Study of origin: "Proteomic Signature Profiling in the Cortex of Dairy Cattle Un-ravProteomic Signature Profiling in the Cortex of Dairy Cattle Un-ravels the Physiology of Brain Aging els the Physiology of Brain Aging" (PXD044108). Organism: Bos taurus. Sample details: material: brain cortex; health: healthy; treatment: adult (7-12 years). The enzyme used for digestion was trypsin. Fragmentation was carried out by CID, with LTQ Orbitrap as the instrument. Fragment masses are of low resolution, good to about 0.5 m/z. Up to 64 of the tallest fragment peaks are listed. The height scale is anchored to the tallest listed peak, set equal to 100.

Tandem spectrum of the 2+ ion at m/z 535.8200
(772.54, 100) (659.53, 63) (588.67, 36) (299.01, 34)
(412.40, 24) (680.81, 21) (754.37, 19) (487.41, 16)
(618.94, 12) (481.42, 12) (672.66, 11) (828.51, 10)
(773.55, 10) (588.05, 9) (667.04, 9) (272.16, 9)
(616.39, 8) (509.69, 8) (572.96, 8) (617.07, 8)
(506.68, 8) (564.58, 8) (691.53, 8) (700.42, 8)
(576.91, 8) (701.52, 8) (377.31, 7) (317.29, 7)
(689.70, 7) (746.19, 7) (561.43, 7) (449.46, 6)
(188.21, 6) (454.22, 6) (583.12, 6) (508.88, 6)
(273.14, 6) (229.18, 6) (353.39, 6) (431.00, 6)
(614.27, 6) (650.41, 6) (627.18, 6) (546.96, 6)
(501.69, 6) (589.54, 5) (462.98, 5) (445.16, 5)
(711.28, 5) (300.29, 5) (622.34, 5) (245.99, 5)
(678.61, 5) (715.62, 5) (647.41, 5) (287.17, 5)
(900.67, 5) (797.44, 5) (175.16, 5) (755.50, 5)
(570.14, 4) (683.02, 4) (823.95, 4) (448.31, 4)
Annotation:
m/z 175.16: y1
m/z 299.01: b3
m/z 412.40: b4
m/z 588.67: y4
m/z 589.54: y4 M+1
m/z 659.53: y5
m/z 772.54: y6
m/z 773.55: y6 M+1
Call: RAALAARWR
Assignment confidence: 40%
Neutral mass: 1069.625 Da